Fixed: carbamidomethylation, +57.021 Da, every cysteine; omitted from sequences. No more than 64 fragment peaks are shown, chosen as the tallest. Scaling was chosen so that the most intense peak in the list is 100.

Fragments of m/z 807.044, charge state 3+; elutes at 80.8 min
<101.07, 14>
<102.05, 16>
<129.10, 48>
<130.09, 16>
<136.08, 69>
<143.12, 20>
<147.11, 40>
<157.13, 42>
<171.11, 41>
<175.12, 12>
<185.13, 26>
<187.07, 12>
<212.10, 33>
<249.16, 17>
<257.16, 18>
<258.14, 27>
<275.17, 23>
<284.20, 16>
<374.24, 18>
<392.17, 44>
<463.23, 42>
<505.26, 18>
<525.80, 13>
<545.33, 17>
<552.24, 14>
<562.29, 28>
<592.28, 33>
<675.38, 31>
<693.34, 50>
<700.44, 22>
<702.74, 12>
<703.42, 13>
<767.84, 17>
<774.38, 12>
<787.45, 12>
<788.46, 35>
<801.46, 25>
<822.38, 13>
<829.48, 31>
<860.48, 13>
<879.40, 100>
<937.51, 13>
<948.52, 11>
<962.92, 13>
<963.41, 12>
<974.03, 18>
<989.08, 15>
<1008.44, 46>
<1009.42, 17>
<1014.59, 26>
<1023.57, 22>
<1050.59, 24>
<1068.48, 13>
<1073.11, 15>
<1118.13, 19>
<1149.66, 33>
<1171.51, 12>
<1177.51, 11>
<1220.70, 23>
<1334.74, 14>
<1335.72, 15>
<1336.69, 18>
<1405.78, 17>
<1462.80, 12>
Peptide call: AVLPNPQDLGENYEGETSIGCR (prob. 99%)
Formula: C101H159N29O38S; Calculated monoisotopic mass: 2418.1122 Da; Explained intensity: 37%
Fragment assignments:
<101.07, 14> (Imm-Q)
<102.05, 16> (Imm-E)
<129.10, 48> (n/a)
<130.09, 16> (n/a)
<136.08, 69> (Imm-Y)
<143.12, 20> (a2)
<147.11, 40> (n/a)
<157.13, 42> (n/a)
<171.11, 41> (b2)
<175.12, 12> (y1)
<185.13, 26> (n/a)
<187.07, 12> (n/a)
<212.10, 33> (n/a)
<249.16, 17> (n/a)
<257.16, 18> (n/a)
<258.14, 27> (int(SIG))
<275.17, 23> (n/a)
<284.20, 16> (b3)
<374.24, 18> (n/a)
<392.17, 44> (y3)
<463.23, 42> (n/a)
<505.26, 18> (y4)
<525.80, 13> (n/a)
<545.33, 17> (n/a)
<552.24, 14> (int(PNPQD))
<562.29, 28> (n/a)
<592.28, 33> (y5)
<675.38, 31> (n/a)
<693.34, 50> (y6)
<700.44, 22> (n/a)
<702.74, 12> (n/a)
<703.42, 13> (n/a)
<767.84, 17> (n/a)
<774.38, 12> (n/a)
<787.45, 12> (n/a)
<788.46, 35> (n/a)
<801.46, 25> (n/a)
<822.38, 13> (y7)
<829.48, 31> (n/a)
<860.48, 13> (n/a)
<879.40, 100> (y8)
<937.51, 13> (n/a)
<948.52, 11> (b9)
<962.92, 13> (y17++)
<963.41, 12> (n/a)
<974.03, 18> (n/a)
<989.08, 15> (n/a)
<1008.44, 46> (y9)
<1009.42, 17> (n/a)
<1014.59, 26> (n/a)
<1023.57, 22> (n/a)
<1050.59, 24> (n/a)
<1068.48, 13> (n/a)
<1073.11, 15> (n/a)
<1118.13, 19> (n/a)
<1149.66, 33> (n/a)
<1171.51, 12> (y10)
<1177.51, 11> (n/a)
<1220.70, 23> (n/a)
<1334.74, 14> (n/a)
<1335.72, 15> (n/a)
<1336.69, 18> (n/a)
<1405.78, 17> (n/a)
<1462.80, 12> (n/a)
Probable co-eluting peptide: AIEEPLRQIVANAGKEGAVVVQK (3+, m/z 807.13): 147.11: y1, 185.13: b2, 275.17: y2, 374.24: y3, 700.44: y7, 829.48: y8, 937.51: b8, 1014.59: y10, 1050.59: b9, 1149.66: b10, 1220.70: b11, 1334.74: b12, 1405.78: b13, 1462.80: b14

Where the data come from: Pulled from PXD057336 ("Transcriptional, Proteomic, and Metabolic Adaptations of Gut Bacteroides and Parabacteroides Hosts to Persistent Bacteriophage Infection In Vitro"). Digestion enzyme: trypsin. Which instrument and fragmentation? Orbitrap Exploris 480 and HCD.